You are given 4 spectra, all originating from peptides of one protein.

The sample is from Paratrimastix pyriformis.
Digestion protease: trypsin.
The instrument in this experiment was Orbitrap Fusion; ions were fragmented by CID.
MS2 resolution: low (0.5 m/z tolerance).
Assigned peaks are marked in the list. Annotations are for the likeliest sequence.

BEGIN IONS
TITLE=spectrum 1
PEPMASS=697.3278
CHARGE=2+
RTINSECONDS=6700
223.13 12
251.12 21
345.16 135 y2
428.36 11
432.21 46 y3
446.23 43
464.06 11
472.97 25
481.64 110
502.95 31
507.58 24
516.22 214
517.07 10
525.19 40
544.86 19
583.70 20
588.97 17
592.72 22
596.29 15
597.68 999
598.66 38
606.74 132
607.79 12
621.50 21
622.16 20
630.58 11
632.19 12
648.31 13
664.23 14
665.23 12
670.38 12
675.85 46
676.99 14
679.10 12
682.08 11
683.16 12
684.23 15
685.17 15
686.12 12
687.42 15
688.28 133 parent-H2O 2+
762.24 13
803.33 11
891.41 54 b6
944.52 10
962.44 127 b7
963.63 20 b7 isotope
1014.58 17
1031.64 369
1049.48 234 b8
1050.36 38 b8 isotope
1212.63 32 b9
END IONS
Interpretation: (+229.16)-VGDFNEASYY 0.99

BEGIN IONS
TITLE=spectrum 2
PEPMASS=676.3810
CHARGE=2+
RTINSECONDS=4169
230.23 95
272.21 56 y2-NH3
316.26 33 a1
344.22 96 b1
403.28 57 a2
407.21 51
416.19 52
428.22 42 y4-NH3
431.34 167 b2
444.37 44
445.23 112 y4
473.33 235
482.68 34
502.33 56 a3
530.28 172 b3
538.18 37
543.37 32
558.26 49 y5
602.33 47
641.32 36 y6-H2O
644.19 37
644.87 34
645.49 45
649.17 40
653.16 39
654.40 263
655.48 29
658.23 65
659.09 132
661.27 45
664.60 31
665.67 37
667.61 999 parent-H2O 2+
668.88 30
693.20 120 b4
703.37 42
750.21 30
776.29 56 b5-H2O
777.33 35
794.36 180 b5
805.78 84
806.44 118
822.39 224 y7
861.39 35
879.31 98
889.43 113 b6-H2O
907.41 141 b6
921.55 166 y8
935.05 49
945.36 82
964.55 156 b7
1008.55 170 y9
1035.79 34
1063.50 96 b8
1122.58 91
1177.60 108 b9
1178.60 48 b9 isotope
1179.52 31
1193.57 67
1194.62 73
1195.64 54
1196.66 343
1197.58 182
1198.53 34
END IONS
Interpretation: (+229.16)-NSVYTIGVNR 0.99

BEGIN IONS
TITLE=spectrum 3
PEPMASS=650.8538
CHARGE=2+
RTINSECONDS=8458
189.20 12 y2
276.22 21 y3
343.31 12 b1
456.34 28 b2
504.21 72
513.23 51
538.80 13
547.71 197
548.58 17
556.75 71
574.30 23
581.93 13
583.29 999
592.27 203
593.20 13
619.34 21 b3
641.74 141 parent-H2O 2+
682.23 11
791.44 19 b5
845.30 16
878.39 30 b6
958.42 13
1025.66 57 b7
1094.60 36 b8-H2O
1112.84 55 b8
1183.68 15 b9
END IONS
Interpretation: (+229.16)-ILYGDSFSAV 0.99

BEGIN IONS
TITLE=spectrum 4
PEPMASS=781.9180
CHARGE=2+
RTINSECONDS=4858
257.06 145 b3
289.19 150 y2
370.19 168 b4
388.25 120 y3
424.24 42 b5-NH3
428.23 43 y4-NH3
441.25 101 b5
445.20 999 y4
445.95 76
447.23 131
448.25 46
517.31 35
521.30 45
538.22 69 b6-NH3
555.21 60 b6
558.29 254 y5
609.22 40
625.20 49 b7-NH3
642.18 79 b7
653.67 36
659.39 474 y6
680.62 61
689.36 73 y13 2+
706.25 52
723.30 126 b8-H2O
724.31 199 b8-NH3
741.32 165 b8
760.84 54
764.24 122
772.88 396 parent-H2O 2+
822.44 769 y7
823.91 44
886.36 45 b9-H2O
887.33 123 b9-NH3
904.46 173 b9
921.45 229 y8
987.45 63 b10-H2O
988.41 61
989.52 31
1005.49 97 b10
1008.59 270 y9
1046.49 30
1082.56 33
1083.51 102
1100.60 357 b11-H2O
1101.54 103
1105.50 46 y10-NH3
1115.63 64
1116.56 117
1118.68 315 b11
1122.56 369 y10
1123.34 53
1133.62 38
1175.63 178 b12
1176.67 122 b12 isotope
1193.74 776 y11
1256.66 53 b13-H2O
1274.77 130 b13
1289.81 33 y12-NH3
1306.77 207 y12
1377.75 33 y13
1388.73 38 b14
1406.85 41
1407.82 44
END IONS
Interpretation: NAAIANSVYTIGVNR 0.99

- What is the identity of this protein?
  Beta-alanine synthase (PAPYR_7641, A0ABQ8UCJ0).

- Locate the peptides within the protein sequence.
  ILYGDSFSAV (30-39), VGDFNEASYY (205-214), NAAIANSVYTIGVNR (277-291), NSVYTIGVNR (282-291).

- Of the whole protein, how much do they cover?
  They cover 9% of the protein, 35 of its 410 residues.